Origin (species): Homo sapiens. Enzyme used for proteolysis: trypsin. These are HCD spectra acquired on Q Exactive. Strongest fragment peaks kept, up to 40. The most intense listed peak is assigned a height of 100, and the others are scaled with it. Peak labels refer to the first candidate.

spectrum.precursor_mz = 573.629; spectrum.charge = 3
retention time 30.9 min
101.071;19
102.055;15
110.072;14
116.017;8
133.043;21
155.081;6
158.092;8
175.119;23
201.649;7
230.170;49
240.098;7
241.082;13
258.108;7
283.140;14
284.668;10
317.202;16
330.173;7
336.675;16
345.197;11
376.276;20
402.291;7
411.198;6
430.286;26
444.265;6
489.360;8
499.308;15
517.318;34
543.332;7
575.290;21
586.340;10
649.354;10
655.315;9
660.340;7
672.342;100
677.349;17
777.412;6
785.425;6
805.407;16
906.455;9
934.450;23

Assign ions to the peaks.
{"101.07": "Q immonium", "102.06": "E immonium", "133.04": "C(cam) immonium", "155.08": "int. PG", "158.09": "y1-NH3", "175.12": "y1", "230.17": "cleaved tag", "240.10": "int. QE-H2O", "258.11": "int. QE", "283.14": "int. PGQ", "317.20": "b1", "336.68": "y6^2", "402.29": "a2", "411.20": "int. PGQQ", "430.29": "b2", "499.31": "b3-H2O", "517.32": "b3", "575.29": "y5", "649.35": "a4", "655.32": "y6-NH3", "672.34": "y6", "677.35": "b4", "777.41": "a5", "785.43": "y7", "805.41": "b5", "906.46": "a6", "934.45": "b6"}

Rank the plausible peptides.
(tmt)-SISC(cam)QEIPGQQSR
Certainty: 99%

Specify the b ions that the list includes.
b1, b2, b3, b4, b5 and b6.

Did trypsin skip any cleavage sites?
None were missed.

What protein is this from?
Properdin (CFP, P27918), residues 334 to 346.

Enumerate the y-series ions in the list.
y1, y5, y6 and y7.